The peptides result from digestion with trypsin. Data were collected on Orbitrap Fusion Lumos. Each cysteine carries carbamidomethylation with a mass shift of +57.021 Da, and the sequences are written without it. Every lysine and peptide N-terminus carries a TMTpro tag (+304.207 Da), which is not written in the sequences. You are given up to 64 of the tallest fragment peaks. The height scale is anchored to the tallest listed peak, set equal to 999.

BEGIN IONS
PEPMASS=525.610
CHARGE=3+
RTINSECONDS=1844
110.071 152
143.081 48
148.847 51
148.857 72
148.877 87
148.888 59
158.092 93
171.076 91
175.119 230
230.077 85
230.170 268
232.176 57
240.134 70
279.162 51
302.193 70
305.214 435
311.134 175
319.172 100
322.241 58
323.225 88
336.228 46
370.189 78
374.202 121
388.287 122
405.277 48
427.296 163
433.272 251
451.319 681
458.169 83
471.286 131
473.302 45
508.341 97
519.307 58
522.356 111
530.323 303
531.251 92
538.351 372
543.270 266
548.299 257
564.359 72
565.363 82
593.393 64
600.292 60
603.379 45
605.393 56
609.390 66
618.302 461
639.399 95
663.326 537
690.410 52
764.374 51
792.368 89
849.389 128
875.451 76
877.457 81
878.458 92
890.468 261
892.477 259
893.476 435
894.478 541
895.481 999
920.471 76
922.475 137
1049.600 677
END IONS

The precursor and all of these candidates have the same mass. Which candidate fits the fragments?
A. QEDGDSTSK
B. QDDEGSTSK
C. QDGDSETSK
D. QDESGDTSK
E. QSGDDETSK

B

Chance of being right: 99%
Fragment annotation: 305.214: tag ion | 405.277: a1+ | 433.272: b1+ | 451.319: y1+ | 538.351: y2+ | 548.299: b2+ | 639.399: y3+ | 663.326: b3+ | 764.374: a4+ | 792.368: b4+ | 849.389: b5+ | 894.478: y6-H2O+